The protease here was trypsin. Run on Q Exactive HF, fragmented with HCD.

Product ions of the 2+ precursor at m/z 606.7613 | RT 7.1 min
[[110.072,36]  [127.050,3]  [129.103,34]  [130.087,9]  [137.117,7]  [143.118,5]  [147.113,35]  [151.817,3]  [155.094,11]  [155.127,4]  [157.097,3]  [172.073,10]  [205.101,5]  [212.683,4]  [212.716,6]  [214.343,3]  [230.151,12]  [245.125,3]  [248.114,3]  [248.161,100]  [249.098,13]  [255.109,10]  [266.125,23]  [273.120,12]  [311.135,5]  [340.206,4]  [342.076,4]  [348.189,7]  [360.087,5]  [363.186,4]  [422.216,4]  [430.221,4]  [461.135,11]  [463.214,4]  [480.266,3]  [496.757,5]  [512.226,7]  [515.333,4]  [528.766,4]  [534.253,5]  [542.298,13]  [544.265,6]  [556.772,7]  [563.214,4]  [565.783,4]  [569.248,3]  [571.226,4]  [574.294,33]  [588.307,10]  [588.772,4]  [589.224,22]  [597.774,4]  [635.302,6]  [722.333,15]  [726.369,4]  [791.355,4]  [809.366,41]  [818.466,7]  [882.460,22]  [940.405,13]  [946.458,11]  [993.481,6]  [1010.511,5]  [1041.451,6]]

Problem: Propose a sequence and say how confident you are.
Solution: GNTMSSTADSNK (confident, 99%)

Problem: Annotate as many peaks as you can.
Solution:
y1-H2O 129.103
y1-NH3 130.087
y1 147.113
b2 172.073
a3 245.125
b3-H2O 255.109
b3 273.120
y3 348.189
y4 463.214
y10-H2O²⁺ 512.226
y5 534.253
y11-H2O²⁺ 569.248
y6 635.302
y7 722.333
y8-H2O 791.355
y8 809.366
y9 940.405
y10 1041.451

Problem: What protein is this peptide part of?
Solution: Serine protease 59, tandem duplicate 2 isoform X1 (prss59.2, A0AC58HF42), residues 156 to 167 (other genes whose proteins hold it: 1).

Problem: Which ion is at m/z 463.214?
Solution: m/z 463.214 is y4: the last 4 residues (DSNK), charge 1+.